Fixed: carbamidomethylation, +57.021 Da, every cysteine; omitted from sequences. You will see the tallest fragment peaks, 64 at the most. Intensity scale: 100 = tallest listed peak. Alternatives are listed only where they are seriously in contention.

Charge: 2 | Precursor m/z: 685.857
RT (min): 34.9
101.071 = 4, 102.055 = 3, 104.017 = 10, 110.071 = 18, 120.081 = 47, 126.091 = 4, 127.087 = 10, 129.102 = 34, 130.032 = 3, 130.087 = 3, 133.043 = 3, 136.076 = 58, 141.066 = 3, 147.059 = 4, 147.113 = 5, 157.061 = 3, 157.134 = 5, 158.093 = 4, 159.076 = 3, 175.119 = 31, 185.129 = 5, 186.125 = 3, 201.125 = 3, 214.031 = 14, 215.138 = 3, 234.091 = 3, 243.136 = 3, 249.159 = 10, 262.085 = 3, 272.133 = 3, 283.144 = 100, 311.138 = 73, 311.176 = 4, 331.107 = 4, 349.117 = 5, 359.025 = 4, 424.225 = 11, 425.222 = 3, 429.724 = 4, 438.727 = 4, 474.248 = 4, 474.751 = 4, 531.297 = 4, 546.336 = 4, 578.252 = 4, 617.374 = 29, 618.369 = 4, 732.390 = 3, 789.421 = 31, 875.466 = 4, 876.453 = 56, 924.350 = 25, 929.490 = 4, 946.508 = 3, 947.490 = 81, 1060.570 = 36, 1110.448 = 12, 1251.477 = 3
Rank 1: FYIASGDASGKVR
P(correct): 0.99
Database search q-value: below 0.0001
Protein's organism: Dreissena polymorpha
Measured neutral mass: 1369.699 Da
Order not fixed by the main ion series: F1-Y2, G6-D7, S9-V12
Ions assigned:
101.071 = 4 [unknown], 102.055 = 3 [unknown], 104.017 = 10 [unknown], 110.071 = 18 [unknown], 120.081 = 47 [imm. F], 126.091 = 4 [unknown], 127.087 = 10 [unknown], 129.102 = 34 [unknown], 130.032 = 3 [unknown], 130.087 = 3 [unknown], 133.043 = 3 [unknown], 136.076 = 58 [imm. Y], 141.066 = 3 [int AS-H2O], 147.059 = 4 [unknown], 147.113 = 5 [unknown], 157.061 = 3 [unknown], 157.134 = 5 [int IA-CO], 158.093 = 4 [y1-NH3], 159.076 = 3 [int AS], 175.119 = 31 [y1], 185.129 = 5 [int IA], 186.125 = 3 [int GK], 201.125 = 3 [unknown], 214.031 = 14 [unknown], 215.138 = 3 [unknown], 234.091 = 3 [unknown], 243.136 = 3 [unknown], 249.159 = 10 [unknown], 262.085 = 3 [unknown], 272.133 = 3 [unknown], 283.144 = 100 [a2], 311.138 = 73 [b2], 311.176 = 4 [unknown], 331.107 = 4 [unknown], 349.117 = 5 [unknown], 359.025 = 4 [unknown], 424.225 = 11 [b3], 425.222 = 3 [unknown], 429.724 = 4 [y9-H2O^2+], 438.727 = 4 [y9^2+], 474.248 = 4 [y10^2+], 474.751 = 4 [y10^2+ isotope], 531.297 = 4 [unknown], 546.336 = 4 [y5], 578.252 = 4 [unknown], 617.374 = 29 [y6], 618.369 = 4 [unknown], 732.390 = 3 [unknown], 789.421 = 31 [y8], 875.466 = 4 [unknown], 876.453 = 56 [y9], 924.350 = 25 [unknown], 929.490 = 4 [unknown], 946.508 = 3 [unknown], 947.490 = 81 [y10], 1060.570 = 36 [y11], 1110.448 = 12 [unknown], 1251.477 = 3 [unknown]

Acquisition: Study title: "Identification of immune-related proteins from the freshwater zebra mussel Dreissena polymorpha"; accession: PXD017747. This one is from Dreissena polymorpha. The enzyme used for digestion was trypsin. Mass spectrometer: Q Exactive HF.